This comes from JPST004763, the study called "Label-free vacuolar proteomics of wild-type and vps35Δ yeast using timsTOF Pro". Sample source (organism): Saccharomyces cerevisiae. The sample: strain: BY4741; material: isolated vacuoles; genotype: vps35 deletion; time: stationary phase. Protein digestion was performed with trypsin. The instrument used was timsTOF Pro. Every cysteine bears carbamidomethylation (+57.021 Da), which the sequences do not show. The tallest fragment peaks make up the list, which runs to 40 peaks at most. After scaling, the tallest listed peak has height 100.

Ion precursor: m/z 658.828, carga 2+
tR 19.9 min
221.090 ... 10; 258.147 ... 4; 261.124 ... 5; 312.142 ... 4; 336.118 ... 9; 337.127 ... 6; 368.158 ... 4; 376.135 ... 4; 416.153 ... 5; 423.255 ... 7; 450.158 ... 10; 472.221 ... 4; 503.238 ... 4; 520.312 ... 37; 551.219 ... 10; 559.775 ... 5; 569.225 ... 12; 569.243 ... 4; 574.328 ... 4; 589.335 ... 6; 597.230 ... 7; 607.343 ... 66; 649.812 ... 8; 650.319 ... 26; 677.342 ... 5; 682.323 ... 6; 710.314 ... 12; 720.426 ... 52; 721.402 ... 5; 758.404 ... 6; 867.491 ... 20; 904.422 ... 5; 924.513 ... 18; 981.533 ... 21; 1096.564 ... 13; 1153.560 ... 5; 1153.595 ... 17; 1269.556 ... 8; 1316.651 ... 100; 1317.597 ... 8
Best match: YGDGGFLSPYLK (0.99)
Modifications: none
Elemental formula: C63H89N13O18
Protein match: Sporulation-specific chitinase 2 (CTS2, Q06350)
Position in protein: 493-504
Protein's organism: Saccharomyces cerevisiae
Neutral mass: 1315.641 Da
Order not fixed by the main ion series: Y10-K12
Matched peaks: 221.090 = b2; 261.124 = int(PY); 336.118 = b3; 423.255 = y3; 450.158 = b5; 520.312 = y4; 589.335 = y5-H2O; 597.230 = b6; 607.343 = y5; 649.812 = parent-H2O²⁺; 650.319 = parent-NH3²⁺; 710.314 = b7; 720.426 = y6; 867.491 = y7; 924.513 = y8; 981.533 = y9; 1096.564 = y10; 1153.595 = y11; 1316.651 = parent